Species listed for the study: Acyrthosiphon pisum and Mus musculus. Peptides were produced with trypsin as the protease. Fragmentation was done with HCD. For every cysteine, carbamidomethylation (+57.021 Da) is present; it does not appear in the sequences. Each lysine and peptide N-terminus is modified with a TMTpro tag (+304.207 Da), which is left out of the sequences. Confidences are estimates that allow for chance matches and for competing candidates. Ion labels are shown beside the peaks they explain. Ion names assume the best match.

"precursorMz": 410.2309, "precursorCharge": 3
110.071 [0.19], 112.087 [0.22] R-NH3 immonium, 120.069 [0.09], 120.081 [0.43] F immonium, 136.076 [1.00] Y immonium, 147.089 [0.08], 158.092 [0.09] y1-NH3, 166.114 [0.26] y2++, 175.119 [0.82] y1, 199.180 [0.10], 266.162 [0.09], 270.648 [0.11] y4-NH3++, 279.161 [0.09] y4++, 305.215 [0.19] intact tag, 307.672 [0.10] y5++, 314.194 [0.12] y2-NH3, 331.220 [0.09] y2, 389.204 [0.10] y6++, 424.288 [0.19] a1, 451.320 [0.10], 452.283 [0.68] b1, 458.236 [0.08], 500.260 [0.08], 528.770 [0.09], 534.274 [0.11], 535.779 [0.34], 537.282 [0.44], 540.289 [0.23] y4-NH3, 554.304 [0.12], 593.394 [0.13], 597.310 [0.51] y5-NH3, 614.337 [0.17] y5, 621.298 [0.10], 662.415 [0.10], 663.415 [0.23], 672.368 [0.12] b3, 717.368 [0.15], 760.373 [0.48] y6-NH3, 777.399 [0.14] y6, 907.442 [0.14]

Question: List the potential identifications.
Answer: FYGPERR
Conf.: almost certain, 99%
Runners-up: none found

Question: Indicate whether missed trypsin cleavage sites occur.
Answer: Cleavage did not occur after R6; the total is 1.